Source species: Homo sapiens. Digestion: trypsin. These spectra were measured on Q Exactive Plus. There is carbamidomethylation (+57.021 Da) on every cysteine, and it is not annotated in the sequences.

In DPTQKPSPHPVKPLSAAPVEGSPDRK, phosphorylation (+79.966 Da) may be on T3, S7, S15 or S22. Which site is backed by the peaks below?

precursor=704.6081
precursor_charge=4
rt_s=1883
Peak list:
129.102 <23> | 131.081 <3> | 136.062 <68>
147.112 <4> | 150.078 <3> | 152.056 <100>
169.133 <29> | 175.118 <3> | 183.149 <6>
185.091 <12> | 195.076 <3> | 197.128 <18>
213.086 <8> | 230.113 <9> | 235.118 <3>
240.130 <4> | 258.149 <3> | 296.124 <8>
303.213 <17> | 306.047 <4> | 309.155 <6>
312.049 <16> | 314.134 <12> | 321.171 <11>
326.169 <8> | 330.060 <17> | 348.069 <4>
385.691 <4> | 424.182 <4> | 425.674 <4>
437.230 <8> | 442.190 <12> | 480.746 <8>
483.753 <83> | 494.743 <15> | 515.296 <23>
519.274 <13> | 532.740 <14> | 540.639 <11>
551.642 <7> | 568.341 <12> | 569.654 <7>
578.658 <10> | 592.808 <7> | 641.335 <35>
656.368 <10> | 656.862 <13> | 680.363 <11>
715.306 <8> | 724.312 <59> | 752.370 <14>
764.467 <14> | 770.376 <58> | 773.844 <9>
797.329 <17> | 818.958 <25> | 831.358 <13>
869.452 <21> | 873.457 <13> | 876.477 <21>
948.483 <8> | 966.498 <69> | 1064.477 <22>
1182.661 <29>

Agreement with y(9) 2+ at 532.740, b(17) 2+ at 876.477 and y(9) at 1064.477 is found for S22 but not for S15. Looking at b(9) 2+ at 494.743, b(17) 2+ at 876.477 and y(9) at 1064.477, the match is with S22, not with S7. Judged by b(9) 2+ at 494.743, b(17) 2+ at 876.477 and y(9) at 1064.477, the fit is to S22 and not to T3. S22 is the modified position, so the peptide reads DPTQKPSPHPVKPLSAAPVEGS(ph)PDRK.

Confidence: 0.99
Assigned peaks:
y(1)-H2O 129.10
y(1) 147.11
int PV-CO 169.13
a(2) 185.09
b(2)-H2O 195.08
int PV 197.13
b(2) 213.09
int TQ 230.11
int PH 235.12
y(4) 2+ 258.15
b(3)-H2O 296.12
y(2) 303.21
b(3) 314.13
y(6)-H3PO4 2+ 321.17
int PVE 326.17
y(7)-H3PO4 2+ 385.69
b(4)-H2O 424.18
y(7)-H2O 2+ 425.67
b(4) 442.19
y(9)-H3PO4 2+ 483.75
b(9) 2+ 494.74
y(4) 515.30
y(10)-H3PO4 2+ 519.27
y(9) 2+ 532.74
b(11) 2+ 592.81
y(6)-H3PO4 641.34
b(12) 2+ 656.86
y(14) 2+ 752.37
y(7)-H3PO4 770.38
y(8)-H3PO4 869.45
b(17) 2+ 876.48
y(9)-H3PO4 966.50
y(9) 1064.48